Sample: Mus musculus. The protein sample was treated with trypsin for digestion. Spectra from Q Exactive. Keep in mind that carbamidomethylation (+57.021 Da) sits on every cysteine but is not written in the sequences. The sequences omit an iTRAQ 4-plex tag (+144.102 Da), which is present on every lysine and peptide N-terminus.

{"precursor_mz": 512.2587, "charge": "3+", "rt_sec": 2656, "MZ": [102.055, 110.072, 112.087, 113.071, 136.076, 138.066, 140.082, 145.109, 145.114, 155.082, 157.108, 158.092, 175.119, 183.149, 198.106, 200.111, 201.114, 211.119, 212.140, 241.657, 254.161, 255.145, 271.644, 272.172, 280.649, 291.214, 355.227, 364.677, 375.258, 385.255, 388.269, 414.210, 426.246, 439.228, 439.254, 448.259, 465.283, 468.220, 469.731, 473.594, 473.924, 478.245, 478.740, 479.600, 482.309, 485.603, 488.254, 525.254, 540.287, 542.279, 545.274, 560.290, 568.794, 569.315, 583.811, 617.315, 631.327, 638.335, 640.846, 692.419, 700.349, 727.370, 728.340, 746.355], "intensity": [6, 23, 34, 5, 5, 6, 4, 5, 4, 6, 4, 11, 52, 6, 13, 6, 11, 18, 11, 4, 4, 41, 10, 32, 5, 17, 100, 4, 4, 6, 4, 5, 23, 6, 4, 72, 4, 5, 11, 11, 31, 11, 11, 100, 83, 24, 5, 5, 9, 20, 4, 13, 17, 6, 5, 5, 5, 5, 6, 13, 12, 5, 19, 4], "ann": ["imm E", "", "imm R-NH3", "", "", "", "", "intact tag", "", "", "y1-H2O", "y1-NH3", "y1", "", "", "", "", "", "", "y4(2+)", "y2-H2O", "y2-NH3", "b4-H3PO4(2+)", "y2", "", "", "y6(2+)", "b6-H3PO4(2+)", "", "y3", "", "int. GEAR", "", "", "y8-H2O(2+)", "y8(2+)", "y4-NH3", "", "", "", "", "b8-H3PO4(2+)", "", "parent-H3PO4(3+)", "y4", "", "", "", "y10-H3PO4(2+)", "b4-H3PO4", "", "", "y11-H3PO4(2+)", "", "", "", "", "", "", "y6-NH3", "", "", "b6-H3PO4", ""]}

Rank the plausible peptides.
1) RGS(ph)DGEARPLPR, confident